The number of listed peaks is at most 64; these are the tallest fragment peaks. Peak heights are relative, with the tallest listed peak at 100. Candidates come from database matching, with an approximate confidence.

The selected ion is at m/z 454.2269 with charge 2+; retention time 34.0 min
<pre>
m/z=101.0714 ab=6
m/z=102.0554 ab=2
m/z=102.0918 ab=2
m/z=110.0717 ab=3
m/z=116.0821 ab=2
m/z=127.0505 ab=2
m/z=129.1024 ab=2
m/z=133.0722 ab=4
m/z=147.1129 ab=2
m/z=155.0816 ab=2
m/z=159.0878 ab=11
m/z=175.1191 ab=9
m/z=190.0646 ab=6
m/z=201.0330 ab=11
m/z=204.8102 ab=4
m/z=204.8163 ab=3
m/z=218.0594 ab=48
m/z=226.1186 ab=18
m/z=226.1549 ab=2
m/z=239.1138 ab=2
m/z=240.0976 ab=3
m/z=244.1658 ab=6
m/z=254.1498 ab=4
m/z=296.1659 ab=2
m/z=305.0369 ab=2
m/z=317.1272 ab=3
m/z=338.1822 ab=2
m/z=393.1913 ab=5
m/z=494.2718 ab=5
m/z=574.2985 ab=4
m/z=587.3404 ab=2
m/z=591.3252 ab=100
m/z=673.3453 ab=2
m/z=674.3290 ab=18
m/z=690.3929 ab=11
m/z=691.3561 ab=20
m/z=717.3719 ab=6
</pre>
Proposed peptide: GC[Carbamidomethyl]VPGVYR (0.99)
Modified residues: carbamidomethylation on C2
Error: +1.2 ppm
Bonds covered: 5 of 7
From protein: Speckle targeted PIP5K1A-regulated poly(A) polymerase (TUT1, Q9H6E5)
Residues: 350-357
Taxon: Homo sapiens
Ion assignments:
<pre>
m/z=101.0714 ab=6 id=unknown
m/z=102.0554 ab=2 id=unknown
m/z=102.0918 ab=2 id=unknown
m/z=110.0717 ab=3 id=unknown
m/z=116.0821 ab=2 id=unknown
m/z=127.0505 ab=2 id=unknown
m/z=129.1024 ab=2 id=unknown
m/z=133.0722 ab=4 id=unknown
m/z=147.1129 ab=2 id=unknown
m/z=155.0816 ab=2 id=int. PG
m/z=159.0878 ab=11 id=unknown
m/z=175.1191 ab=9 id=y1
m/z=190.0646 ab=6 id=a2
m/z=201.0330 ab=11 id=unknown
m/z=204.8102 ab=4 id=unknown
m/z=204.8163 ab=3 id=unknown
m/z=218.0594 ab=48 id=b2
m/z=226.1186 ab=18 id=unknown
m/z=226.1549 ab=2 id=unknown
m/z=239.1138 ab=2 id=unknown
m/z=240.0976 ab=3 id=unknown
m/z=244.1658 ab=6 id=unknown
m/z=254.1498 ab=4 id=int. VPG
m/z=296.1659 ab=2 id=y5²⁺
m/z=305.0369 ab=2 id=unknown
m/z=317.1272 ab=3 id=b3
m/z=338.1822 ab=2 id=y2
m/z=393.1913 ab=5 id=unknown
m/z=494.2718 ab=5 id=y4
m/z=574.2985 ab=4 id=y5-NH3
m/z=587.3404 ab=2 id=unknown
m/z=591.3252 ab=100 id=y5
m/z=673.3453 ab=2 id=unknown
m/z=674.3290 ab=18 id=unknown
m/z=690.3929 ab=11 id=y6
m/z=691.3561 ab=20 id=unknown
m/z=717.3719 ab=6 id=unknown
</pre>

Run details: The sample was obtained from Homo sapiens. Proteins were proteolysed with trypsin. Acquired with HCD fragmentation.